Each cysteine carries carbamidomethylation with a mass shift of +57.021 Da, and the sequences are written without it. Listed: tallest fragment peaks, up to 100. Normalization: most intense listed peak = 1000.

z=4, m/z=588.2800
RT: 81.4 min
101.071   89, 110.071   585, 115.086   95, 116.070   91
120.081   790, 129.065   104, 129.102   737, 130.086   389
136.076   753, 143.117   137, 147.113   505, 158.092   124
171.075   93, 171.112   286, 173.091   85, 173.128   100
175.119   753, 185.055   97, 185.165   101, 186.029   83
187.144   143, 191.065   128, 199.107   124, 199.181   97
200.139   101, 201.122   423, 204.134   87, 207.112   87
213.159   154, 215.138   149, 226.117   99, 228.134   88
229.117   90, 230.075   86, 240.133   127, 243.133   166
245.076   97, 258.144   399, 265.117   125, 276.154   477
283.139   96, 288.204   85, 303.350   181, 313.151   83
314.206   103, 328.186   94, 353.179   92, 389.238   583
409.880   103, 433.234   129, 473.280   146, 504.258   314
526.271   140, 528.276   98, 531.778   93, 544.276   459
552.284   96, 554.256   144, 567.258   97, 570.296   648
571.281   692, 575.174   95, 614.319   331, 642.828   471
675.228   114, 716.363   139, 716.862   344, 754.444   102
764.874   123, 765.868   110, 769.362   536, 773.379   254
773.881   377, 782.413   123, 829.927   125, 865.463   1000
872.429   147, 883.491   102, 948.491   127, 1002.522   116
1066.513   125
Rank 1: DDNTM[Oxidation]VINFGPQHPSAHGQLR
ID confidence: high
Theoretical neutral mass: 2349.0920 Da; Cleavages seen: 10 of 20
Fragment ions:
175.119  y1
288.204  y2
473.280  y4
865.463  y8
433.234  y8^2
1002.522  y9
614.319  y11^2
409.880  y11^3
642.828  y12^2
716.363  y13^2
773.379  y14^2
829.927  y15^2
158.092  y1-NH3
764.874  y14-NH3^2
575.174  b5-H2O
675.228  b6-NH3
283.139  int GPQ
101.071  imm(Q)
110.071  imm(H)
120.081  imm(F)
773.881  y14^2 13C

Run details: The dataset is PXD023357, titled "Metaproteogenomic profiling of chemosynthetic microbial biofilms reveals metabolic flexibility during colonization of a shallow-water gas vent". Sample conditions: organism: microbial mat metagenome (Epsilon- and Gammaproteobacteria); material: filamentous microbial biofilm; setting: shallow-water marine gas vent, about 3 m depth; extract: total protein, Laemmli buffer and urea, in-gel trypsin digest; method: label-free nanoLC-MS/MS, C18, Q Exactive HF, data-dependent acquisition. Protease for the digest: trypsin.